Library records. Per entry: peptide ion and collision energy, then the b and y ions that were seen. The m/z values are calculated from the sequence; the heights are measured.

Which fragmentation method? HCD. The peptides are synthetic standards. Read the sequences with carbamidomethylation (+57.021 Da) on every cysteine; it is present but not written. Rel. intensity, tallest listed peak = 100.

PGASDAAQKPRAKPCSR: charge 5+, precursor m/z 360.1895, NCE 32
> 155.081,35 [b2]
> 175.119,20 [y1]
> 226.119,32 [b3]
> 260.121,21 [y4²⁺]
> 262.151,12 [y2]
> 313.151,25 [b4]
> 324.512,10 [y8³⁺]
> 367.210,14 [y9³⁺]
> 422.182,14 [y3]
> 428.178,48 [b5]
> 433.575,22 [y11³⁺]
> 457.254,14 [y12³⁺]
> 486.264,100 [y8²⁺]
> 495.597,11 [y13³⁺]
> 519.234,59 [y4]
> 550.311,70 [y9²⁺]
> 614.341,33 [y10²⁺]
> 649.859,19 [y11²⁺]

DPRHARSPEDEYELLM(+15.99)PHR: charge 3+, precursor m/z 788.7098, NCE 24
> 175.119,20 [y1]
> 409.231,9 [y3]
> 523.760,100 [b9²⁺]
> 556.266,4 [y4]
> 581.273,22 [b10²⁺]
> 645.795,6 [b11²⁺]
> 669.350,4 [y5]
> 782.434,12 [y6]
> 911.477,4 [y7]
> 998.471,15 [y16²⁺]
> 1074.540,4 [y8]
> 1095.505,3 [b18²⁺]
> 1203.583,21 [y9]

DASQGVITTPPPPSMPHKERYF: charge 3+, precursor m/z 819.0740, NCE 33
> 187.071,16 [b2]
> 274.103,5 [b3]
> 402.162,3 [b4]
> 440.227,2 [y6²⁺]
> 459.183,20 [b5]
> 485.251,5 [y3]
> 488.754,4 [y7²⁺]
> 554.274,1 [y8²⁺]
> 558.252,12 [b6]
> 597.790,2 [y9²⁺]
> 614.293,3 [y4]
> 646.316,19 [y10²⁺]
> 671.336,3 [b7]
> 694.843,90 [y11²⁺]
> 742.388,3 [y5]
> 743.369,73 [y12²⁺]
> 772.384,1 [b8]
> 791.895,100 [y13²⁺]
> 842.419,5 [y14²⁺]
> 873.431,1 [b9]
> 879.447,2 [y6]
> 892.943,2 [y15²⁺]
> 949.485,4 [y16²⁺]
> 976.500,14 [y7]
> 1107.540,1 [y8]
> 1194.572,2 [y9]
> 1291.625,9 [y10]
> 1388.678,16 [y11]
> 1485.731,7 [y12]
> 1582.783,2 [y13]

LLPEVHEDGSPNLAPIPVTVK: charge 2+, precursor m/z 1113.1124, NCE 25
> 543.350,19 [y5]
> 753.487,16 [y7]
> 818.441,9 [b7]
> 824.524,9 [y8]
> 837.446,15 [y16²⁺]
> 886.981,11 [y17²⁺]
> 933.468,9 [b8]
> 1000.028,100 [y19²⁺]
> 1056.570,7 [y20²⁺]
> 1077.521,7 [b10]
> 1148.704,12 [y11]
> 1407.784,8 [y14]
> 1472.738,10 [b14]
> 1536.827,6 [y15]
> 1673.886,9 [y16]
> 1682.875,16 [b16]

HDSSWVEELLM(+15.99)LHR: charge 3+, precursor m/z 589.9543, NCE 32
> 156.593,1 [y2²⁺]
> 175.119,40 [y1]
> 213.135,2 [y3²⁺]
> 214.082,1 [b4²⁺]
> 253.093,34 [b2]
> 286.652,10 [y4²⁺]
> 307.122,16 [b5²⁺]
> 312.178,41 [y2]
> 340.125,8 [b3]
> 343.194,21 [y5²⁺]
> 356.656,13 [b6²⁺]
> 399.736,17 [y6²⁺]
> 421.177,14 [b7²⁺]
> 425.262,43 [y3]
> 427.157,25 [b4]
> 464.258,6 [y7²⁺]
> 485.699,14 [b8²⁺]
> 528.779,9 [y8²⁺]
> 542.241,7 [b9²⁺]
> 572.297,73 [y4]
> 578.313,3 [y9²⁺]
> 598.783,4 [b10²⁺]
> 613.237,100 [b5]
> 671.353,2 [y10²⁺]
> 685.381,82 [y5]
> 712.305,83 [b6]
> 714.869,2 [y11²⁺]
> 758.385,3 [y12²⁺]
> 798.465,40 [y6]
> 815.898,5 [y13²⁺]
> 841.348,62 [b7]
> 927.508,36 [y7]
> 970.390,80 [b8]
> 1056.551,46 [y8]
> 1083.474,27 [b9]
> 1155.619,6 [y9]
> 1196.558,5 [b10]
> 1343.594,3 [b11]
> 1456.678,2 [b12]

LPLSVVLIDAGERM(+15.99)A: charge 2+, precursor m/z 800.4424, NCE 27
> 211.144,42 [b2]
> 324.228,24 [b3]
> 411.260,25 [b4]
> 496.247,5 [y9²⁺]
> 510.329,38 [b5]
> 609.397,59 [b6]
> 650.293,49 [y6]
> 722.481,31 [b7]
> 743.900,35 [y14²⁺]
> 755.919,57 [b14²⁺]
> 765.320,57 [y7]
> 835.565,11 [b8]
> 878.404,68 [y8]
> 950.592,14 [b9]
> 991.488,90 [y9]
> 1090.556,100 [y10]
> 1189.625,21 [y11]
> 1276.657,40 [y12]
> 1389.741,21 [y13]

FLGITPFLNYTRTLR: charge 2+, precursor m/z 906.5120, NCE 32
> 175.119,65 [y1]
> 261.160,45 [b2]
> 288.203,10 [y2]
> 318.181,100 [b3]
> 389.251,14 [y3]
> 431.265,12 [b4]
> 462.257,2 [y7²⁺]
> 532.313,26 [b5]
> 629.366,10 [b6]
> 640.859,75 [y10²⁺]
> 646.399,2 [y5]
> 691.383,45 [y11²⁺]
> 747.925,11 [y12²⁺]
> 776.434,48 [b7]
> 776.436,48 [y13²⁺]
> 809.463,7 [y6]
> 832.978,18 [y14²⁺]
> 923.506,11 [y7]
> 1003.561,2 [b9]
> 1036.590,10 [y8]
> 1166.625,7 [b10]
> 1183.658,4 [y9]
> 1280.711,52 [y10]
> 1381.759,20 [y11]
> 1423.773,3 [b12]
> 1524.821,3 [b13]
> 1637.905,11 [b14]

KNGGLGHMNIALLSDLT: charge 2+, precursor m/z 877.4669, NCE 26
> 120.066,6 [y1]
> 233.150,8 [y2]
> 435.209,4 [y4]
> 547.282,18 [b11²⁺]
> 548.293,7 [y5]
> 603.824,38 [b12²⁺]
> 660.366,47 [b13²⁺]
> 661.377,3 [y6]
> 664.353,3 [b7]
> 703.882,15 [b14²⁺]
> 732.414,5 [y7]
> 761.396,100 [b15²⁺]
> 795.393,8 [b8]
> 817.938,63 [b16²⁺]
> 909.436,4 [b9]
> 1022.520,15 [b10]
> 1093.557,9 [b11]
> 1206.641,15 [b12]
> 1319.725,4 [b13]